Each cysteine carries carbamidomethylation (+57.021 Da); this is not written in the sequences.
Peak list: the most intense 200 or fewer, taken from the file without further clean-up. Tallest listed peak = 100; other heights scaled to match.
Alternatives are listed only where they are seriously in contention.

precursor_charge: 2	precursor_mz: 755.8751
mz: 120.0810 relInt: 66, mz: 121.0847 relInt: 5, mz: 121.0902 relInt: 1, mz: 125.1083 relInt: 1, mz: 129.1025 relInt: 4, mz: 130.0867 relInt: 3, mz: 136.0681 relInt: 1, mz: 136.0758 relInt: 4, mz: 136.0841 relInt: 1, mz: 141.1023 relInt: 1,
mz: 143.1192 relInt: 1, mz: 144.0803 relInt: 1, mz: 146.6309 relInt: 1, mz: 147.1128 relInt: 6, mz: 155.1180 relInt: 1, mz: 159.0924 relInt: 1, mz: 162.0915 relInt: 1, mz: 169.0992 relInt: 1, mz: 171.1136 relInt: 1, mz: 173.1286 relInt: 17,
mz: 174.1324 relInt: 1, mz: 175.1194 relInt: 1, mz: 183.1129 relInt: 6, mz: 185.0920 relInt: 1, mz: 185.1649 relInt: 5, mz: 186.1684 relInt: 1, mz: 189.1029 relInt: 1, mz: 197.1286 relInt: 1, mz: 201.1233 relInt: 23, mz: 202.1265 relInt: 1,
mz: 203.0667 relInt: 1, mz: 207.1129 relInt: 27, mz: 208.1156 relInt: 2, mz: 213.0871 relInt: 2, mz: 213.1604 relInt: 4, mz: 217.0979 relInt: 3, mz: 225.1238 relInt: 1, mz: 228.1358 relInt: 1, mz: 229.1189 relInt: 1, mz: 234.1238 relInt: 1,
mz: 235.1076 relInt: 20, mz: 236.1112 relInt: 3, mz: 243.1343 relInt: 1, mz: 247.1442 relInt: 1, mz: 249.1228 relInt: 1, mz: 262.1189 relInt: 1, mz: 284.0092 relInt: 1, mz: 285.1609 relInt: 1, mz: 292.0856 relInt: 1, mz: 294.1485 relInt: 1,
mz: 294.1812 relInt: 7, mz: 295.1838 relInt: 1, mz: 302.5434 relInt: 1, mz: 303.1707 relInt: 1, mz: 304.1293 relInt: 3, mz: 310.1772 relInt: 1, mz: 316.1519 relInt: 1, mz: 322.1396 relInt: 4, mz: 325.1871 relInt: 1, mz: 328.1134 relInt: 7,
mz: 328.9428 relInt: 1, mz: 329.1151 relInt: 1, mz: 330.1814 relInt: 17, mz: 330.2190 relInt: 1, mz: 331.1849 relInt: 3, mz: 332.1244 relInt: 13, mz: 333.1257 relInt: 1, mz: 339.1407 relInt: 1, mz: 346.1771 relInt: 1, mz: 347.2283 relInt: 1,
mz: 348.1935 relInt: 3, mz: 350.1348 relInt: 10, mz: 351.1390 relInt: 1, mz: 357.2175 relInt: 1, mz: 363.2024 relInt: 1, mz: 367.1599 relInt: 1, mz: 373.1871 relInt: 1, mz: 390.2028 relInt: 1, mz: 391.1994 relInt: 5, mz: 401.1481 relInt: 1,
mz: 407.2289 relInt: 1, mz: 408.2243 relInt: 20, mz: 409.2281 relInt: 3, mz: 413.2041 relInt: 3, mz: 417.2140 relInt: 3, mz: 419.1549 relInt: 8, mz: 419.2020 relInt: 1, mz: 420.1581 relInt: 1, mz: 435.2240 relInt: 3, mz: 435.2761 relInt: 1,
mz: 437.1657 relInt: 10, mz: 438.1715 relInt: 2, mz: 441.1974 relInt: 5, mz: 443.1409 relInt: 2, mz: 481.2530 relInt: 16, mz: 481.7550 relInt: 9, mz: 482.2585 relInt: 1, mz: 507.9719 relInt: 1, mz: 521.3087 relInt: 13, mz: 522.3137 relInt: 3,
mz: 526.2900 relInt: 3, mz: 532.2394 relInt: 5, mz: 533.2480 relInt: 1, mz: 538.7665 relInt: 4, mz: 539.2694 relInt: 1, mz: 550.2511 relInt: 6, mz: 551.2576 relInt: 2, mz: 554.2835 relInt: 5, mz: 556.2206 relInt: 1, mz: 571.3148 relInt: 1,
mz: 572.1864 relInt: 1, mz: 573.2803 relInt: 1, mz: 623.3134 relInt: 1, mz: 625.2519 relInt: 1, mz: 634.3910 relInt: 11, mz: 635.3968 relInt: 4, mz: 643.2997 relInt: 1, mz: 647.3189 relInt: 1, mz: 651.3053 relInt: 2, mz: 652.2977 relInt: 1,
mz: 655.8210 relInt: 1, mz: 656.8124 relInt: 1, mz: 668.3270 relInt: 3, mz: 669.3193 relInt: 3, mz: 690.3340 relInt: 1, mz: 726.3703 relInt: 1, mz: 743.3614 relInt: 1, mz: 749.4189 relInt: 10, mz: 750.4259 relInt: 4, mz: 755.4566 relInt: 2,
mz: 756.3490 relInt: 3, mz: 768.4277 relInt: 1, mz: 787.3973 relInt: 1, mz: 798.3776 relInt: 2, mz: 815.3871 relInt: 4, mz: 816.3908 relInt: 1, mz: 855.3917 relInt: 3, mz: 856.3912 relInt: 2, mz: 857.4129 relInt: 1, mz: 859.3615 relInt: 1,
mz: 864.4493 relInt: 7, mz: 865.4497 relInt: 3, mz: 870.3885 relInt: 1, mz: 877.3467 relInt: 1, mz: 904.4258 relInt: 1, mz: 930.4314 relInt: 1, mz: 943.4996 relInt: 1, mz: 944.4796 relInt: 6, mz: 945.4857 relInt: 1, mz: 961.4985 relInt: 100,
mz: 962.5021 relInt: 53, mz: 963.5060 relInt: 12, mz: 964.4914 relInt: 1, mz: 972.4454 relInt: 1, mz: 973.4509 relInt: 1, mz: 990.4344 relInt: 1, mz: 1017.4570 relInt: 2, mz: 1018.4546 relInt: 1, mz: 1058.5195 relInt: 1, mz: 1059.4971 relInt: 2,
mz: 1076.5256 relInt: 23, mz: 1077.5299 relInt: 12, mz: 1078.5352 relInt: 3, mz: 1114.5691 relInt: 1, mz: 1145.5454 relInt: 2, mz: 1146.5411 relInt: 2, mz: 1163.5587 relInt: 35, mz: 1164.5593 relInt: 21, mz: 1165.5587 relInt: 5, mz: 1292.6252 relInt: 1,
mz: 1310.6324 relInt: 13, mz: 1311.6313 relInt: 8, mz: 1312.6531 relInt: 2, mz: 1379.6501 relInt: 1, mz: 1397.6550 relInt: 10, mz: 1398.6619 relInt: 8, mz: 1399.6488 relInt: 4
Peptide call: ISFSDPDDLLNFK - 0.99
Modified residues: none
Elemental formula: C69H103N15O23
Precursor mass error: +0.3 ppm
Matched intensity: 88%
Cleavages seen: 12 of 12
Protein match: NEDD8-conjugating enzyme Ubc12 (UBE2M, P61081)
Protein's organism: Homo sapiens
Matched peaks: 120.0810 (immonium F) | 121.0847 (immonium F 13C) | 129.1025 (y1-18) | 130.0867 (y1-17) | 147.1128 (y1) | 173.1286 (a2) | 174.1324 (a2 13C) | 183.1129 (b2-18) | 185.0920 (DP-28 internal) | 201.1233 (b2) | 202.1265 (b2 13C) | 203.0667 (SD internal) | 207.1129 (SF-28 internal) | 208.1156 (SF-28 internal 13C) | 213.0871 (DP internal) | 217.0979 (SF-18 internal) | 228.1358 (LN internal) | 229.1189 (DL internal) | 234.1238 (NF-28 internal) | 235.1076 (SF internal) | 236.1112 (SF internal 13C) | 262.1189 (NF internal) | 294.1812 (y2) | 295.1838 (y2 13C) | 304.1293 (SFS-18 internal) | 322.1396 (SFS internal) | 328.1134 (DPD internal) | 329.1151 (DPD internal 13C) | 330.1814 (b3-18) | 331.1849 (b3-18 13C) | 332.1244 (FSD-18 internal) | 333.1257 (FSD-18 internal 13C) | 348.1935 (b3) | 350.1348 (FSD internal) | 351.1390 (FSD internal 13C) | 391.1994 (y3-17) | 407.2289 (a4) | 408.2243 (y3) | 409.2281 (y3 13C) | 417.2140 (b4-18) | 435.2240 (b4) | 437.1657 (SFSD internal) | 438.1715 (SFSD internal 13C) | 441.1974 (PDDL internal) | 443.1409 (DPDD internal) | 481.2530 (y8(2+)) | 481.7550 (y8(2+) 13C) | 482.2585 (y8(2+) 13C2) | 521.3087 (y4) | 522.3137 (y4 13C) | 532.2394 (b5-18) | 533.2480 (b5-18 13C) | 538.7665 (y9(2+)) | 539.2694 (y9(2+) 13C) | 550.2511 (b5) | 551.2576 (b5 13C) | 554.2835 (PDDLL internal) | 573.2803 (y10-18(2+)) | 634.3910 (y5) | 635.3968 (y5 13C) | 655.8210 (y11(2+)) | 668.3270 (PDDLLN internal) | 690.3340 (y12-18(2+)) | 749.4189 (y6) | 750.4259 (y6 13C) | 864.4493 (y7) | 865.4497 (y7 13C) | 944.4796 (y8-17) | 945.4857 (y8-17 13C) | 961.4985 (y8) | 962.5021 (y8 13C) | 963.5060 (y8 13C2) | 990.4344 (b9) | 1058.5195 (y9-18) | 1059.4971 (y9-17) | 1076.5256 (y9) | 1077.5299 (y9 13C) | 1078.5352 (y9 13C2) | 1145.5454 (y10-18) | 1146.5411 (y10-18 13C) | 1163.5587 (y10) | 1164.5593 (y10 13C) | 1165.5587 (y10 13C2) | 1292.6252 (y11-18) | 1310.6324 (y11) | 1311.6313 (y11 13C) | 1379.6501 (y12-18) | 1397.6550 (y12) | 1398.6619 (y12 13C)

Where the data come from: Taxonomy: Homo sapiens. For these spectra the fragmentation method was HCD.